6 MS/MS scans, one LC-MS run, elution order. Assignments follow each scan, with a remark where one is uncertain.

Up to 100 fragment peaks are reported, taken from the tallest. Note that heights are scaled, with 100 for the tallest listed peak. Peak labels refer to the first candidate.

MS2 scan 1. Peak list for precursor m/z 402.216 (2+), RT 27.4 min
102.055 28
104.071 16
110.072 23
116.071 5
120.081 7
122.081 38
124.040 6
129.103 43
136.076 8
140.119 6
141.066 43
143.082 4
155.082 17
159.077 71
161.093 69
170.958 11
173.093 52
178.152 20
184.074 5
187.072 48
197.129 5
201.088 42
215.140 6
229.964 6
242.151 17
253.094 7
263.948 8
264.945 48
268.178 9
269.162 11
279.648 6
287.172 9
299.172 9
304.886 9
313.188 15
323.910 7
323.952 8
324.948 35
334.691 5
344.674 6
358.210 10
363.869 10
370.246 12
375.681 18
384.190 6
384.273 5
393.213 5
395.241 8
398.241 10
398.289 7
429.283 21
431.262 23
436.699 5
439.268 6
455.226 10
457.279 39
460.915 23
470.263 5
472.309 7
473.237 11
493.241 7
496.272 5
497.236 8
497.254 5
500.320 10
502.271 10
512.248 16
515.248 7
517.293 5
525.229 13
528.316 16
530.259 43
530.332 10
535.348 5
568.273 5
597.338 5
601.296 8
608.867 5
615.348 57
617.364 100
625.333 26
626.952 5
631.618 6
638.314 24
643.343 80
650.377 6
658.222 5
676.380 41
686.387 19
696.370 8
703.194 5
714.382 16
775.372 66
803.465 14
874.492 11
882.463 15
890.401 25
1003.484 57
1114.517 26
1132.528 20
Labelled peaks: 102.055 imm E | 143.082 y2-H2O | 159.077 a2 | 161.093 y2 | 187.072 b2 | 242.151 internal AGI | 269.162 internal SKA-H2O | 287.172 internal SKA | 313.188 y4-H2O | 370.246 internal KAGI | 384.190 b4-H2O | 393.213 parent-H2O++ | 455.226 b5-H2O | 473.237 b5 | 512.248 b6-H2O | 530.259 b6 | 530.332 y6 | 615.348 a7 | 617.364 y7 | 625.333 b7-H2O | 643.343 b7 | 686.387 a8 | 696.370 b8-H2O | 714.382 b8
Peptide call: GESKAGIAA (confidence 0.98)
Precursor neutral mass: 802.417 Da

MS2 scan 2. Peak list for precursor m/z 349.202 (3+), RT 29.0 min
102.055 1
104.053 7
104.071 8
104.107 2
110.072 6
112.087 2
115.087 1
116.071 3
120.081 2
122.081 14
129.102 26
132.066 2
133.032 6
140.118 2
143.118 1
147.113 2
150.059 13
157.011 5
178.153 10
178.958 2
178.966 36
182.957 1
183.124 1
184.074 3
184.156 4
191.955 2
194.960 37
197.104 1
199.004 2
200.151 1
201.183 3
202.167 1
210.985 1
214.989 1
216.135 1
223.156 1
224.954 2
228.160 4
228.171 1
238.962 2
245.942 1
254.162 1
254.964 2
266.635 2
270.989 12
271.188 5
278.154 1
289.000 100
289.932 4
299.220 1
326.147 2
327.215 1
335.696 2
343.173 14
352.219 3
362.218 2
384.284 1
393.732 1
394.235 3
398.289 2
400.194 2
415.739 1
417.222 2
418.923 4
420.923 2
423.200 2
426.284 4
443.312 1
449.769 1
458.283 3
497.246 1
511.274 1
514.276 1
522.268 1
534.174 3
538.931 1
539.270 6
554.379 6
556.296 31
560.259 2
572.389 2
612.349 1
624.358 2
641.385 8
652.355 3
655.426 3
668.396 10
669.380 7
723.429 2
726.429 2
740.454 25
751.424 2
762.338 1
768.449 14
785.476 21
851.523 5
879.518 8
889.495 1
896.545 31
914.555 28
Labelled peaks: 104.053 imm M | 112.087 imm R-NH3 | 150.059 y1 | 200.151 a2 | 278.154 y2 | 326.147 b3-NH3 | 327.215 internal GRI | 343.173 b3 | 352.219 y6++ | 400.194 b4 | 426.284 internal GRIV | 539.270 b5-NH3 | 556.296 b5 | 641.385 a6 | 652.355 b6-NH3 | 669.380 b6 | 740.454 a7 | 751.424 b7-NH3 | 768.449 b7 | 879.518 b8-NH3 | 889.495 y8 | 896.545 b8
Peptide call: RADGRIVKM (confidence 0.98)
Precursor neutral mass: 1044.584 Da

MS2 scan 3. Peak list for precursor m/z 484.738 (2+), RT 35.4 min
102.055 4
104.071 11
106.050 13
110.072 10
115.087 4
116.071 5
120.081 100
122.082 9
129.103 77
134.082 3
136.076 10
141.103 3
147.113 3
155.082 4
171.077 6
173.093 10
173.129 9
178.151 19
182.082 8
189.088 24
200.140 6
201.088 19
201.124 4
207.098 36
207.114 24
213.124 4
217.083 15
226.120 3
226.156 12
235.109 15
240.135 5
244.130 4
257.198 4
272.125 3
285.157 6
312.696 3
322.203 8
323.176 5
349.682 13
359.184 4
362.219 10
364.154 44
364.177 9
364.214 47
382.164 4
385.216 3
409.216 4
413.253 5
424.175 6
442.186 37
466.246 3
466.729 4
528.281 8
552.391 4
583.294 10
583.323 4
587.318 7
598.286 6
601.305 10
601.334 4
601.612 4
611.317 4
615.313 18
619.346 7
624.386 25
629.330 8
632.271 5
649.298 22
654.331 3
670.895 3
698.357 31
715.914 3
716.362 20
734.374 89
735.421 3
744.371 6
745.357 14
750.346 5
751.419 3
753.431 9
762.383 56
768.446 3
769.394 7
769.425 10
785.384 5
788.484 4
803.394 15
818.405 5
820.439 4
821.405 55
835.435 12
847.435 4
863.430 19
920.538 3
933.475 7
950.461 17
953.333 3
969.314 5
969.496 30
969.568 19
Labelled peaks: 106.050 y1 | 120.081 imm F | 189.088 y2-H2O | 207.098 y2 | 207.114 a2 | 235.109 b2 | 285.157 internal NGL | 413.253 internal KNGL | 601.334 y6-H2O | 619.346 y6 | 632.271 b6-NH3 | 649.298 b6 | 716.362 y7-H2O | 734.374 y7 | 744.371 b7-H2O | 745.357 b7-NH3 | 762.383 b7 | 803.394 y8-H2O | 821.405 y8 | 835.435 a8 | 863.430 b8
Peptide call: FSDKNGLTS (confidence 0.95)
Precursor neutral mass: 967.461 Da

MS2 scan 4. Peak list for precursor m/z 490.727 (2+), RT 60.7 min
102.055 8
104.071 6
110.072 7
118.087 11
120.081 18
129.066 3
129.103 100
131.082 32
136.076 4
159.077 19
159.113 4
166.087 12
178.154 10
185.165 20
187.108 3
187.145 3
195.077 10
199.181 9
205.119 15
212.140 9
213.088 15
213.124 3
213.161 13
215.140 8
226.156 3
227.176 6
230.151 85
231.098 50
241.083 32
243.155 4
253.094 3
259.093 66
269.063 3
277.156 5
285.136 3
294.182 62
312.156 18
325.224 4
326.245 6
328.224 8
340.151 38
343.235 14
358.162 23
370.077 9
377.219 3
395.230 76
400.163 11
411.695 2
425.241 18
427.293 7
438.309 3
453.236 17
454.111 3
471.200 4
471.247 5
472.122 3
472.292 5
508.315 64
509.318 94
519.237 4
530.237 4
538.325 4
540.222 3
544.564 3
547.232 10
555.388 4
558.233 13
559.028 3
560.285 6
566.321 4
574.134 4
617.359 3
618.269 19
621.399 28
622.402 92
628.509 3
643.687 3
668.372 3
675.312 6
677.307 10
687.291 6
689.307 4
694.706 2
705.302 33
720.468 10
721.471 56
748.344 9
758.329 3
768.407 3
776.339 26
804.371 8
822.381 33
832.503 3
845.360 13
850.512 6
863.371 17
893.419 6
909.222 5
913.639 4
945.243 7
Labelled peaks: 110.072 imm H | 118.087 y1 | 120.081 imm F | 131.082 a2 | 159.077 b2 | 187.108 y2-H2O | 205.119 y2 | 411.695 y7++ | 530.237 a5 | 540.222 b5-H2O | 558.233 b5 | 560.285 y5 | 675.312 y6 | 677.307 a6 | 687.291 b6-H2O | 705.302 b6 | 748.344 a7 | 758.329 b7-H2O | 776.339 b7 | 804.371 y7-H2O | 822.381 y7 | 845.360 b8-H2O | 863.371 b8 | 893.419 y8
Peptide call: SAFDHFASV (confidence 0.99)
Precursor neutral mass: 979.439 Da

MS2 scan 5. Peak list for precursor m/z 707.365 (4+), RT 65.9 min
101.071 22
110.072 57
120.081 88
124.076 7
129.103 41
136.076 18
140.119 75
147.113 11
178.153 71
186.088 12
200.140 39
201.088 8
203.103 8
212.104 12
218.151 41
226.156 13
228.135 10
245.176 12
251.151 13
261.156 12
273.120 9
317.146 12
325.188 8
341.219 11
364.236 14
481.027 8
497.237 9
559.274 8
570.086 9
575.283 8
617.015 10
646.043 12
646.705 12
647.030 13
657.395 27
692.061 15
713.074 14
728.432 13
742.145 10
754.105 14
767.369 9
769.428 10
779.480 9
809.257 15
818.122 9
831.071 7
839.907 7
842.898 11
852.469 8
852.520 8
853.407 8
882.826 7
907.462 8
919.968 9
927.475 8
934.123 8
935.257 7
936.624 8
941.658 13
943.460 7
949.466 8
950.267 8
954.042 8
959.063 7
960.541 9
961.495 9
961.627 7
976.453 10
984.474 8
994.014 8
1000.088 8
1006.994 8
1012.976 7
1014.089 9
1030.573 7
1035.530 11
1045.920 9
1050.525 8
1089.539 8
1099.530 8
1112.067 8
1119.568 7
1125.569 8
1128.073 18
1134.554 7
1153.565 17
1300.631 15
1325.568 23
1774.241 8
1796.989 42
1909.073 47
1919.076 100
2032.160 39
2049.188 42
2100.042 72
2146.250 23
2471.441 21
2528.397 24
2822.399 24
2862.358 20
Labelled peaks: no ion series assigned
Peptide call: not identified
Precursor neutral mass: 2825.431 Da

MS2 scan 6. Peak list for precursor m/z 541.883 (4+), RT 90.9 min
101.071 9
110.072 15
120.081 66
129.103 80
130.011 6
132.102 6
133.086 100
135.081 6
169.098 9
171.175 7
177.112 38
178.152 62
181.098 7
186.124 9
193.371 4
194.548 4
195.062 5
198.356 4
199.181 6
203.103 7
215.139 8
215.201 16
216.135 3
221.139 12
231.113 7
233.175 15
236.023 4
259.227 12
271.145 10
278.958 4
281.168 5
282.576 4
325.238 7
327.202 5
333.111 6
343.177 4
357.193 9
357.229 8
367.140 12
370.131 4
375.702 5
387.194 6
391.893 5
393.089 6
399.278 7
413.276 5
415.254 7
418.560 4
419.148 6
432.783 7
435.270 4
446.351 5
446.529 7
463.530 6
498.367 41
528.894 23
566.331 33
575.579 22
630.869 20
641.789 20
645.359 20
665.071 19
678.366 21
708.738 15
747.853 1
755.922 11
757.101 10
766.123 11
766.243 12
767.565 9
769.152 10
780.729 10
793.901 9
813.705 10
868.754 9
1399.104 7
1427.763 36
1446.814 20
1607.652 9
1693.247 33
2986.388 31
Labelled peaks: no ion series assigned
Peptide call: unidentified
Precursor neutral mass: 2163.503 Da

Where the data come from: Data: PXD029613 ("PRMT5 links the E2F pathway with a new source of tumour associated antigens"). The sample under study is from Homo sapiens. Sample details: strain: HCT116; material: colon cancer cells. These peptides were analyzed without prior protease digestion. Measurements were performed with Orbitrap Fusion Lumos as the instrument.